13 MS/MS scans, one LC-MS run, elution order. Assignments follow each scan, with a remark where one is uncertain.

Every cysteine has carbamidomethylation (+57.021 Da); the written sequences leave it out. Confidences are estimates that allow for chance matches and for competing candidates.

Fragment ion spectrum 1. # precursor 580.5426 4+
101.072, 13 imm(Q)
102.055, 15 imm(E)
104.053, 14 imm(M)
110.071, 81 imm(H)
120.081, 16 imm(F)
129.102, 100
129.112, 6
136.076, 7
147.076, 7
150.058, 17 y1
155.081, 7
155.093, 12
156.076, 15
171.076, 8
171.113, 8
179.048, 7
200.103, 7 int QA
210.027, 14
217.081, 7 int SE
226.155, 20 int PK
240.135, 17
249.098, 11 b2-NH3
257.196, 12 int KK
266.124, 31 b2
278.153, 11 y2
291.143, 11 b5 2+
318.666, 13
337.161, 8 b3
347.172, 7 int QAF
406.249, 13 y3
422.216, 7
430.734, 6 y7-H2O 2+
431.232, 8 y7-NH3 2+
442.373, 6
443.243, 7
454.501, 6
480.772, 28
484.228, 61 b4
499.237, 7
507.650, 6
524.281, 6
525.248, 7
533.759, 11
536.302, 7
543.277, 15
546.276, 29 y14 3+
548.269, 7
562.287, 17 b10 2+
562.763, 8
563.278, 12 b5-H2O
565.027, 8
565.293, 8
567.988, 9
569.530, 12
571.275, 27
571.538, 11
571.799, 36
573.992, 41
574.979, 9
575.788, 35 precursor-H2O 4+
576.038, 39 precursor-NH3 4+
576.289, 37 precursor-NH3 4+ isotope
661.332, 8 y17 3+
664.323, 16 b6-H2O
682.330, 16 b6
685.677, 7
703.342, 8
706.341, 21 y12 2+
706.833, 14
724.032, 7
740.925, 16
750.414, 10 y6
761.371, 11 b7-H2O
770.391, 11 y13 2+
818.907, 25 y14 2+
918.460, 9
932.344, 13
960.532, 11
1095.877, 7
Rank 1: HQAFPTPKSESTEQSEKKKM via the M+1 peak
Estimated confidence: confident
Matched intensity: 52%

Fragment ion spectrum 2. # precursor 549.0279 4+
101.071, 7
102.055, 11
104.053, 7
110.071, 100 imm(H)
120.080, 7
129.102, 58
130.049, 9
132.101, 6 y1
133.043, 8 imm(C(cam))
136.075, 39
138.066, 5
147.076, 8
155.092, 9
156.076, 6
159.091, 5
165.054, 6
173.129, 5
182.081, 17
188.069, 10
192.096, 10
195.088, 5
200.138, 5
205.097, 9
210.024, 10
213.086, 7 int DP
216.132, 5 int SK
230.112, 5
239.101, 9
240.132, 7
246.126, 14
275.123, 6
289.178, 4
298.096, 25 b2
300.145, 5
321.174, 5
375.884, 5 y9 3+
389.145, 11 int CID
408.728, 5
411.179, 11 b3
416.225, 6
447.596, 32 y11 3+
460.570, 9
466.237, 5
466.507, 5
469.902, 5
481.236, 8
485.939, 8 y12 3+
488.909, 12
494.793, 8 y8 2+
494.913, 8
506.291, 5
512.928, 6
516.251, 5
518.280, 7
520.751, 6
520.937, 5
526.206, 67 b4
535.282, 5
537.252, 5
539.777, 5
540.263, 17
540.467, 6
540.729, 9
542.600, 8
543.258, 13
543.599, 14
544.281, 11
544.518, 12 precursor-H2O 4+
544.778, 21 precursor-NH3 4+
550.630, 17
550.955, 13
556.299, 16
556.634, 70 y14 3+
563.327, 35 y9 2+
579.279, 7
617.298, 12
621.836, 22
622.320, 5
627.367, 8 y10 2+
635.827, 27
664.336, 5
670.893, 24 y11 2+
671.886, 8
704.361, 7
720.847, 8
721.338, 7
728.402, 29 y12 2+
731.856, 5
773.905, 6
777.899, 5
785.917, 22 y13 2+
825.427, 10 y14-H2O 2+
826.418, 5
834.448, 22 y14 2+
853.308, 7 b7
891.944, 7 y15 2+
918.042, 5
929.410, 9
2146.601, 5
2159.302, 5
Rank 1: HCIDPN[Deamidated]DSKHKRTDRSIL
Estimated confidence: confident
Matched intensity: 45%

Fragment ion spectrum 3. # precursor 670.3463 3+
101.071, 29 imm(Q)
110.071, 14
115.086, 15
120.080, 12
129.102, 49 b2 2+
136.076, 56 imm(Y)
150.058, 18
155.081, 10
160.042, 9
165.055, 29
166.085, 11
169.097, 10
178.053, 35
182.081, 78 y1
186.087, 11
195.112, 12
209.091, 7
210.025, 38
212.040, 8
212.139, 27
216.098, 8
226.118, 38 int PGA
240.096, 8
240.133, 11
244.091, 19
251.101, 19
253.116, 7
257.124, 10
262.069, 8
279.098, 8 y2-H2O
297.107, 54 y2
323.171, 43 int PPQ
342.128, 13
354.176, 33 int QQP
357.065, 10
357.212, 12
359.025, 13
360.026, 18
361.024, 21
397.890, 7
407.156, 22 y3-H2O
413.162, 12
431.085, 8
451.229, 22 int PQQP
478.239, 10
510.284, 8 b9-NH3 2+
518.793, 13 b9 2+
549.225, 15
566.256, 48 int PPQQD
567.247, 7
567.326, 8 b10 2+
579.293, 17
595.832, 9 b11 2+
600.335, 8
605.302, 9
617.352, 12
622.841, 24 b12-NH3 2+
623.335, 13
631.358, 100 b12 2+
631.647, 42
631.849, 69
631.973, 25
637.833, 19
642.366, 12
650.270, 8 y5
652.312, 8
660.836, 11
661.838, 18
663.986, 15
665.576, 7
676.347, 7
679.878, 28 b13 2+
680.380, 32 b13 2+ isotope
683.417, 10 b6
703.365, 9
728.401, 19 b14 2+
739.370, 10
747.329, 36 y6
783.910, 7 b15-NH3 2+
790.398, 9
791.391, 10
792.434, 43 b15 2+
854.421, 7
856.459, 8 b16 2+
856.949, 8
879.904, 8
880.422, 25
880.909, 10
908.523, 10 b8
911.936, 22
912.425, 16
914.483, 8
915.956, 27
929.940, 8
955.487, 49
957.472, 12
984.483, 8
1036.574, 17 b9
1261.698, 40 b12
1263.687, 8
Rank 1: KKIGQQPQQPGAPPQQDY via the M+1 peak
Estimated confidence: confident
Matched intensity: 46%

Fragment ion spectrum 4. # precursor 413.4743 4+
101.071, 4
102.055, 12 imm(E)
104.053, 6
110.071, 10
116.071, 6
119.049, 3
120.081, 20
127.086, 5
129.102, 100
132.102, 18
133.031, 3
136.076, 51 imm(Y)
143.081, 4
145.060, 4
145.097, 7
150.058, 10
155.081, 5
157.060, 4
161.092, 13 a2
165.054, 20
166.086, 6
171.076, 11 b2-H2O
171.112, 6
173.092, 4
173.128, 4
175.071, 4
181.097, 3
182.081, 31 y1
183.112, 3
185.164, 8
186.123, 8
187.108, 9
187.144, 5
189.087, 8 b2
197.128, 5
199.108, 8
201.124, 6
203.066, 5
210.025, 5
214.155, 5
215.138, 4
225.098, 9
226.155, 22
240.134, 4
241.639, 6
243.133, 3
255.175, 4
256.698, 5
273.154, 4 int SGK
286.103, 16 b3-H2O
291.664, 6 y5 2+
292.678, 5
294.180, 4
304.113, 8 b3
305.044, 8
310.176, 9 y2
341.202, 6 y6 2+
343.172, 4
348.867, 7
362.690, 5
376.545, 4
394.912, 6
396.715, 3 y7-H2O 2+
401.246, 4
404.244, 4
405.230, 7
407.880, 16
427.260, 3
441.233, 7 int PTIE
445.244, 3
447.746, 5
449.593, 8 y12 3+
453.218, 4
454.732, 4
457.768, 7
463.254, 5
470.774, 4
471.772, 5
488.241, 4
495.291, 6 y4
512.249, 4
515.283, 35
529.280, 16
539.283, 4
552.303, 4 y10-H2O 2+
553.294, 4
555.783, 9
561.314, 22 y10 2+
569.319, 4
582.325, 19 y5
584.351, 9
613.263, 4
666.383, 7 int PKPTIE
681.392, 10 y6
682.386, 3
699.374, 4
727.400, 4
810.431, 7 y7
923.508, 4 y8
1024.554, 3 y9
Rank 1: TSDPKPTIEVSGKKY via the M+1 peak
Estimated confidence: confident
Matched intensity: 31%

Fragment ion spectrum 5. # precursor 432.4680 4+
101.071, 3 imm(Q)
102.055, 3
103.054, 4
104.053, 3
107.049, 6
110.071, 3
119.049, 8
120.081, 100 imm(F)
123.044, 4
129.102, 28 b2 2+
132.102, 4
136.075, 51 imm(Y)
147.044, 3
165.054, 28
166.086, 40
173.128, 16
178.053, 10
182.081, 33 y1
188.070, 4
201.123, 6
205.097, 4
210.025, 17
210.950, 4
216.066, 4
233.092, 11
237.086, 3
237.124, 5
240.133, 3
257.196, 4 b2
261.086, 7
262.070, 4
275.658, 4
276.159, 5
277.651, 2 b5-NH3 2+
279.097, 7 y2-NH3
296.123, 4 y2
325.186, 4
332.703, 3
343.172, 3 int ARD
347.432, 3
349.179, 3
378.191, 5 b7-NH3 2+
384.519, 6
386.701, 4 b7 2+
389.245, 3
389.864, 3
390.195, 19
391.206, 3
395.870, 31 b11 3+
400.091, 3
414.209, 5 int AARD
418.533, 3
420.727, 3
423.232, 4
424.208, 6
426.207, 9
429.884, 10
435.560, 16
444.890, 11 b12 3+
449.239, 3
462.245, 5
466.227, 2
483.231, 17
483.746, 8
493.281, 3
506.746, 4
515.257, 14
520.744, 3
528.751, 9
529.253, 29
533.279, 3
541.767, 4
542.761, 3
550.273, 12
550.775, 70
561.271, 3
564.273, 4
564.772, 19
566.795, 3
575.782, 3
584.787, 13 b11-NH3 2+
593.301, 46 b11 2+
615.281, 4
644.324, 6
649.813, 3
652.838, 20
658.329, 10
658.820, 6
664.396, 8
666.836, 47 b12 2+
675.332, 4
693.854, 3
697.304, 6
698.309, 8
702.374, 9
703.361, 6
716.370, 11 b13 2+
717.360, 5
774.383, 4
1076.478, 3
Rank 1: KKDAQSNAARDFVNY
Estimated confidence: probable
Matched intensity: 39%

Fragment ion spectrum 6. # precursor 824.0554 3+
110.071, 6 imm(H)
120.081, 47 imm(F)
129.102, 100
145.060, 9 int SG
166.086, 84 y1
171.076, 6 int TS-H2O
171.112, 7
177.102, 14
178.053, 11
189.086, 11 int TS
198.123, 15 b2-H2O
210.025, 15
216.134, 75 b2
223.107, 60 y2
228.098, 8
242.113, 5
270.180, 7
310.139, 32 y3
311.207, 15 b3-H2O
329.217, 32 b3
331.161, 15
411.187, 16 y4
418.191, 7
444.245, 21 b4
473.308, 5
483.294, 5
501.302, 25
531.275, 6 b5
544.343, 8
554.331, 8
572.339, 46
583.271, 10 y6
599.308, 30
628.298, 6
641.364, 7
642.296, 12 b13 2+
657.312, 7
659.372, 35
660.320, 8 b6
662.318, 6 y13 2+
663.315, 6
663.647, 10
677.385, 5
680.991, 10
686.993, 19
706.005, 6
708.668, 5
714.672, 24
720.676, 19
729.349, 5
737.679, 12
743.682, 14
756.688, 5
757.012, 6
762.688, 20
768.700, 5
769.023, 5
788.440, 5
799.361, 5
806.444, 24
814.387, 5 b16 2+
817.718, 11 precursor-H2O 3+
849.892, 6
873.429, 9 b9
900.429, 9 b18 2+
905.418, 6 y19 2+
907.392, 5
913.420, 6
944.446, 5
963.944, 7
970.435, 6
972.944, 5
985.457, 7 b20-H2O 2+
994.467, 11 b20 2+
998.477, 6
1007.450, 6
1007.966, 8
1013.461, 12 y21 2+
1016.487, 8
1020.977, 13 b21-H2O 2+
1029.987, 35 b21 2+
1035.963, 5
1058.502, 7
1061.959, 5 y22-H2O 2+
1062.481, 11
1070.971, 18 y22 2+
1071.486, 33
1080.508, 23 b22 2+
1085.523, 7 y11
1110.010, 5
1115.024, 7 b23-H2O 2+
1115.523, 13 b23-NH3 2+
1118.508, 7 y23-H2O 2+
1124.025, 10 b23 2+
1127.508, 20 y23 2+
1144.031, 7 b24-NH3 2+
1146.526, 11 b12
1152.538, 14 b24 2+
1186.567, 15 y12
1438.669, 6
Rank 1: SKIDSEGGVSAN[Deamidated]HTSRATSTATSGF via the M+1 peak
Estimated confidence: probable
Matched intensity: 51%

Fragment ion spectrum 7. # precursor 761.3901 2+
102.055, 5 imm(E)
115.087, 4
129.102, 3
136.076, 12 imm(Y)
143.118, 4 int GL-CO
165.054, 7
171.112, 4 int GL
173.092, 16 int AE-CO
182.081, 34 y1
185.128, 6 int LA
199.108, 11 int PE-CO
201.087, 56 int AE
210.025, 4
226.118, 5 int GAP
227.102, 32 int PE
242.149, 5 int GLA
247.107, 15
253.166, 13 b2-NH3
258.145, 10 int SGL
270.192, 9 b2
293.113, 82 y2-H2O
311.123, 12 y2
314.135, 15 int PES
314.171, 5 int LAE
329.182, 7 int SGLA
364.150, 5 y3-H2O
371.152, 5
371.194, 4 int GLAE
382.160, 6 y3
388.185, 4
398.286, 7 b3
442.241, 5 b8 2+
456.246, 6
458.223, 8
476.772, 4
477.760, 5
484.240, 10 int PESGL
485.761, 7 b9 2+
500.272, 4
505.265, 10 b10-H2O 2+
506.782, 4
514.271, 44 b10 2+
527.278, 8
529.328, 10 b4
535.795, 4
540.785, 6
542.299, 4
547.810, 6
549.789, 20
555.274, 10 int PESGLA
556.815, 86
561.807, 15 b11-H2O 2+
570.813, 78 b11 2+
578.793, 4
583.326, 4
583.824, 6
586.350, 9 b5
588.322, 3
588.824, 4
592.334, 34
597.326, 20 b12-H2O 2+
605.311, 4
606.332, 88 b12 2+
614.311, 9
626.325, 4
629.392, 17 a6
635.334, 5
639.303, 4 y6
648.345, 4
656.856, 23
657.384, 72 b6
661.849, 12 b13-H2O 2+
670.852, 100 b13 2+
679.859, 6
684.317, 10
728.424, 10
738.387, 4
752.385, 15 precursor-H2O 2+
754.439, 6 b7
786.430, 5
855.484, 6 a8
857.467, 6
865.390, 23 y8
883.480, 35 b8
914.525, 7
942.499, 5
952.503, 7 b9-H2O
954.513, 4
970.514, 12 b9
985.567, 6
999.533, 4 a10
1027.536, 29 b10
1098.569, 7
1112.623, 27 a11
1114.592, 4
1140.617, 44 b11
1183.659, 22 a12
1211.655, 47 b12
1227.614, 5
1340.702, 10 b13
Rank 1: LRKMGAPESGLAEY
Estimated confidence: confident
Matched intensity: 75%

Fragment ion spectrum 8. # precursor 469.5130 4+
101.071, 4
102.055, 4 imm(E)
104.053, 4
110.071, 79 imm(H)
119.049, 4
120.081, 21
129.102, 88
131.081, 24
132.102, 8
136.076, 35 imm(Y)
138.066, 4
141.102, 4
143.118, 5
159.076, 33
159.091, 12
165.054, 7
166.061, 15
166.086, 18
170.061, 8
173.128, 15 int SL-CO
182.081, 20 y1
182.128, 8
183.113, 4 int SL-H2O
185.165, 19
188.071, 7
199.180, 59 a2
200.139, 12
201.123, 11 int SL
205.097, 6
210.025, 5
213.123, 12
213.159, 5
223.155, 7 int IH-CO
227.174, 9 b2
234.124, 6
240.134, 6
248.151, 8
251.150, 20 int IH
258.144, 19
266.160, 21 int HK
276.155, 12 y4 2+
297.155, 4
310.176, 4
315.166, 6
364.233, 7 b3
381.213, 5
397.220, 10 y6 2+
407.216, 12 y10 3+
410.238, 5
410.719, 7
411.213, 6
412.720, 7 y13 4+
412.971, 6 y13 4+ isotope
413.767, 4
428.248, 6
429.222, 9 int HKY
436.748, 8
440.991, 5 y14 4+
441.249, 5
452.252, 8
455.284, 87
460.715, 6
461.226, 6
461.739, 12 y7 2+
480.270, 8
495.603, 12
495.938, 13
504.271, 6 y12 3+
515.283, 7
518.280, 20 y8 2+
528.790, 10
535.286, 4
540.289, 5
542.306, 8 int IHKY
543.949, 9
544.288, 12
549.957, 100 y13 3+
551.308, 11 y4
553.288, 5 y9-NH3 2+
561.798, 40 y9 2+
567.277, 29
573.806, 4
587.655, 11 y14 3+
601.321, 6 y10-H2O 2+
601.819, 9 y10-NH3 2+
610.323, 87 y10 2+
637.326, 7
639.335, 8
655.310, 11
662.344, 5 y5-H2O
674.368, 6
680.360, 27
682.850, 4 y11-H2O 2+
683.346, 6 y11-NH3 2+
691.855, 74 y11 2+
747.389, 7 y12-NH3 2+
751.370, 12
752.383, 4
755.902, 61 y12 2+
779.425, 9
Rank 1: IIHKYPSLELERRGY via the M+1 peak
Estimated confidence: confident
Matched intensity: 53%

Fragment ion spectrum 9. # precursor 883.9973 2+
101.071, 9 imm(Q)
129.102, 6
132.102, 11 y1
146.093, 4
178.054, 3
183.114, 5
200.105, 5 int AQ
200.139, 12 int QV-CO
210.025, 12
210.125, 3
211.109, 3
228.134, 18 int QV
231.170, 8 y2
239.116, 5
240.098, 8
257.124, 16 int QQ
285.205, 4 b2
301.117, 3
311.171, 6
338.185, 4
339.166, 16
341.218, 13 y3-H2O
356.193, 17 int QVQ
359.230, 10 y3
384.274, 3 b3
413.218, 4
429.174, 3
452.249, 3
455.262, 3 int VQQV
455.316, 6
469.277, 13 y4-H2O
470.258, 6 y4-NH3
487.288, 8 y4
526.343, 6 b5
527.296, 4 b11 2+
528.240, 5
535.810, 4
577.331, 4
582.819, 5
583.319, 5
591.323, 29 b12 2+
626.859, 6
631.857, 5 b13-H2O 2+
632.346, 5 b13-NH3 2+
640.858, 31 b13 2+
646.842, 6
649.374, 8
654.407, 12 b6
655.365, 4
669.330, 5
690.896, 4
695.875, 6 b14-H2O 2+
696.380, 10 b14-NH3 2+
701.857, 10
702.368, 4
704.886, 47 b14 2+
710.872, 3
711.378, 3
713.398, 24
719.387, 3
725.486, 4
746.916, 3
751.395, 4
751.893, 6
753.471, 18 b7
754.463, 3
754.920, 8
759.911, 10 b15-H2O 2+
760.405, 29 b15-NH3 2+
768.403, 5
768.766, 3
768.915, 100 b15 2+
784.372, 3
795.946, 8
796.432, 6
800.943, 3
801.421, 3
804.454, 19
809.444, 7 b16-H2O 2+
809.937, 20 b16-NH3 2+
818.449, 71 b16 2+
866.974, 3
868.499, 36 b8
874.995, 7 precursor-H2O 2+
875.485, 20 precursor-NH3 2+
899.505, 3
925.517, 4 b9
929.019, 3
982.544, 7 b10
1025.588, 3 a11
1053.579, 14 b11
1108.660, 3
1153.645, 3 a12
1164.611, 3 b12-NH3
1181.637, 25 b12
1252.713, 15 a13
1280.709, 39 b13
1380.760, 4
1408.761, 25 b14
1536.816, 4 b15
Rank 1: KRVAAQVDGGAQVQQVL
Estimated confidence: confident
Matched intensity: 73%

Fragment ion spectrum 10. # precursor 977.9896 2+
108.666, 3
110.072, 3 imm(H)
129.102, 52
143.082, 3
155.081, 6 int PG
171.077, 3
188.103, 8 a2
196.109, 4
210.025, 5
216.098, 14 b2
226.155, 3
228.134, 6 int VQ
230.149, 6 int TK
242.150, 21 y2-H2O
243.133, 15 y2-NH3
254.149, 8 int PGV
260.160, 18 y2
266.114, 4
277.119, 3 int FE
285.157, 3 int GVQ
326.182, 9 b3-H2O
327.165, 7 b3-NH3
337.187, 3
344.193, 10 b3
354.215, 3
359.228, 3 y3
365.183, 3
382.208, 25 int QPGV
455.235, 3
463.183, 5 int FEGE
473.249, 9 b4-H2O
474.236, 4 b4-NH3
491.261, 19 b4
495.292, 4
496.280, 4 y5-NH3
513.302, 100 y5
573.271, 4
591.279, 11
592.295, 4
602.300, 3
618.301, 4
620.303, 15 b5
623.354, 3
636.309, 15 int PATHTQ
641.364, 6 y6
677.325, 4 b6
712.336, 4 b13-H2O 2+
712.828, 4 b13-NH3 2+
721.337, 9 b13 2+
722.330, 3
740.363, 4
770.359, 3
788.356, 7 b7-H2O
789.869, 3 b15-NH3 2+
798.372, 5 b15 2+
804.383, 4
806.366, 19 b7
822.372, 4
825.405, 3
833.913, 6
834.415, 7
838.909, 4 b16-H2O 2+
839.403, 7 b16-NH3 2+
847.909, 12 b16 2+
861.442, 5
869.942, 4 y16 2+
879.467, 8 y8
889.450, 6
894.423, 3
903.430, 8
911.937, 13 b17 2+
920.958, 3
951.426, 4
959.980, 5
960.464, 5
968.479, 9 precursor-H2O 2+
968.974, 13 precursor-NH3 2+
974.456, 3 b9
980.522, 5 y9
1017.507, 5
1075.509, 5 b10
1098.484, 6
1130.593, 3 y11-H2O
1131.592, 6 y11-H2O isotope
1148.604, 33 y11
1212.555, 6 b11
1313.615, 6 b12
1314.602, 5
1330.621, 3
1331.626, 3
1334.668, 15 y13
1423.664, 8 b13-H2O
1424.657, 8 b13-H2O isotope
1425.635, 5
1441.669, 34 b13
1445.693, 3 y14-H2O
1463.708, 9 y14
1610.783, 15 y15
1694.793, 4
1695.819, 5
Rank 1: NTKFEGEPATHTQPGVQL via the M+1 peak
Estimated confidence: confident
Matched intensity: 73%

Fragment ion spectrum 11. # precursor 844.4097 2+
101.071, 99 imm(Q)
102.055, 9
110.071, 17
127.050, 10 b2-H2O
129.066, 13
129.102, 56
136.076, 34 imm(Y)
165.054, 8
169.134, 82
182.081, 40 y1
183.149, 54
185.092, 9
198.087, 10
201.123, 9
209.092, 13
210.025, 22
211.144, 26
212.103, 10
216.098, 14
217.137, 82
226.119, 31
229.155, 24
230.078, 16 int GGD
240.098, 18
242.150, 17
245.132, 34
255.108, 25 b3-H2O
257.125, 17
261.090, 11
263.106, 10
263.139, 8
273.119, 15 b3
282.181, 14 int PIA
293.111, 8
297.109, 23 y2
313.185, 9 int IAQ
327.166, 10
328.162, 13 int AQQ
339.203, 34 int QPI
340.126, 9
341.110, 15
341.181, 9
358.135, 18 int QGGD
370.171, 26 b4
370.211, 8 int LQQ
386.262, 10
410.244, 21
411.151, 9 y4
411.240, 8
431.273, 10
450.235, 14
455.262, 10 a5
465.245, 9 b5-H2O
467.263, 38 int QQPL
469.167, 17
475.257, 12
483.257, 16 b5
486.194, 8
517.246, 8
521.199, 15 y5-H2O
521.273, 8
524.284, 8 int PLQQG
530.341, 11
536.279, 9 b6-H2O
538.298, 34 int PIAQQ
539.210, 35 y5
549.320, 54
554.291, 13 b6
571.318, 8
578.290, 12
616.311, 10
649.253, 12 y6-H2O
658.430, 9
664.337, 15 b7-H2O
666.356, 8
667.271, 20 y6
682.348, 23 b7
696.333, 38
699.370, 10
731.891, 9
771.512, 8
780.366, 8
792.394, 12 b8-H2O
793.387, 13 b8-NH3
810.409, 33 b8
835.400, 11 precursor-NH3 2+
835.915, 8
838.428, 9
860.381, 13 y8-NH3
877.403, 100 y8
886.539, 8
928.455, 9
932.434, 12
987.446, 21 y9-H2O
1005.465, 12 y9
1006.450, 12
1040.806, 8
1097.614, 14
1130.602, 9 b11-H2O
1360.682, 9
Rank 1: GSQPIAQQPLQQGGDY via the M+1 peak
Estimated confidence: confident
Matched intensity: 46%

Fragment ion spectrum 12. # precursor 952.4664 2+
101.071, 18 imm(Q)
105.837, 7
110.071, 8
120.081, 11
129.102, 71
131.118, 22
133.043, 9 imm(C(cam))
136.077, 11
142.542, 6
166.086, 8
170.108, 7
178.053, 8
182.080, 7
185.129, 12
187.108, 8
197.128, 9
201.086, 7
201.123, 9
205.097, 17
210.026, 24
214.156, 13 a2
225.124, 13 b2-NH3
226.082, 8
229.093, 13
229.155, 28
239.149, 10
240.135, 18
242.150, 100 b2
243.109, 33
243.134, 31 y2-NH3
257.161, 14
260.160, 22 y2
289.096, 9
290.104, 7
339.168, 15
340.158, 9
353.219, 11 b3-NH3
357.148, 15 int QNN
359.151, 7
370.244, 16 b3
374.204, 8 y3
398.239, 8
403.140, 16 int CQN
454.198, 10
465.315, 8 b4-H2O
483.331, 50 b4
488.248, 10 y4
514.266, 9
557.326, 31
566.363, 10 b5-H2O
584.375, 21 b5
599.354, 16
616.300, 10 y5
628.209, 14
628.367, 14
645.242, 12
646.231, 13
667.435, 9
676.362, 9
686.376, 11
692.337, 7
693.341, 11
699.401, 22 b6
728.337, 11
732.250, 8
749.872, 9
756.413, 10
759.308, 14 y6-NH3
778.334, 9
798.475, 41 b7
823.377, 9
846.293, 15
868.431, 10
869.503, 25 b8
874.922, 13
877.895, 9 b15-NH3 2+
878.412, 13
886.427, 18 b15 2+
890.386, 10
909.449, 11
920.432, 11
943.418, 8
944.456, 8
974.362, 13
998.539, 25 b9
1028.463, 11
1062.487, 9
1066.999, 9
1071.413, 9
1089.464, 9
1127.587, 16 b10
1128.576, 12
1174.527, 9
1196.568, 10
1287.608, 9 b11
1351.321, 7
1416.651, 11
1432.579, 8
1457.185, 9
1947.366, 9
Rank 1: IQKLTDVAEECQNNQL via the M+1 peak
Estimated confidence: confident
Matched intensity: 39%

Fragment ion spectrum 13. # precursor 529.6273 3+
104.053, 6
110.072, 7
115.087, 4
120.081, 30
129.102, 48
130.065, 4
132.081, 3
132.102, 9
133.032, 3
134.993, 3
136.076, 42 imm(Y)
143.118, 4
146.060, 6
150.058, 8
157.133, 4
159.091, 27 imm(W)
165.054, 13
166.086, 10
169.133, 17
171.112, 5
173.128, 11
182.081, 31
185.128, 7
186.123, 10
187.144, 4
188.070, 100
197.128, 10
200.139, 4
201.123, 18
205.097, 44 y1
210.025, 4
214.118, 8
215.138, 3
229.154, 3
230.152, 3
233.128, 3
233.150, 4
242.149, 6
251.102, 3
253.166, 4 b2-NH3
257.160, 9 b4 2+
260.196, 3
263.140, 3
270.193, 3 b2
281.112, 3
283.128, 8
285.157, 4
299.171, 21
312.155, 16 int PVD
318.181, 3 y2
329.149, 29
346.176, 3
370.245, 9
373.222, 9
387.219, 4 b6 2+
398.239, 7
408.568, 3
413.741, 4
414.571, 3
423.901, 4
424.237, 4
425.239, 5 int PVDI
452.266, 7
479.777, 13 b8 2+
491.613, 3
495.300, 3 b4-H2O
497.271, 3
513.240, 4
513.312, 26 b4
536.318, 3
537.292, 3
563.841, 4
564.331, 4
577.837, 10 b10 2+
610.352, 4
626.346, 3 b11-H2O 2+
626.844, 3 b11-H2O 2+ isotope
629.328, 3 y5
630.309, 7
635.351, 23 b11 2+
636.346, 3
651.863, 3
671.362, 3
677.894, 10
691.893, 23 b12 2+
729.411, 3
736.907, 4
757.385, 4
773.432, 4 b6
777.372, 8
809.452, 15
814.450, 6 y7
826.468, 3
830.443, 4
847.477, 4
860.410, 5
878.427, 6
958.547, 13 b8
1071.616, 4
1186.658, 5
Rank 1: LRKDPYGKPVDIW
Estimated confidence: possible
Could also be: LRKDPYGKPVDLW, possible
I/L variants: identical fragment masses.

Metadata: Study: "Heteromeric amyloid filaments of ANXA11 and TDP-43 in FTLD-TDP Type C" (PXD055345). The sample under study is from Homo sapiens. Recorded for this sample: material: prefrontal cortex, sarkosyl-insoluble filament extract; clinical group: FTLD-TDP type C; extract: sarkosyl-insoluble, chymotrypsin digest; fraction: 2. Cleaved with chymotrypsin. Recorded with HCD fragmentation (instrument: Q Exactive Plus).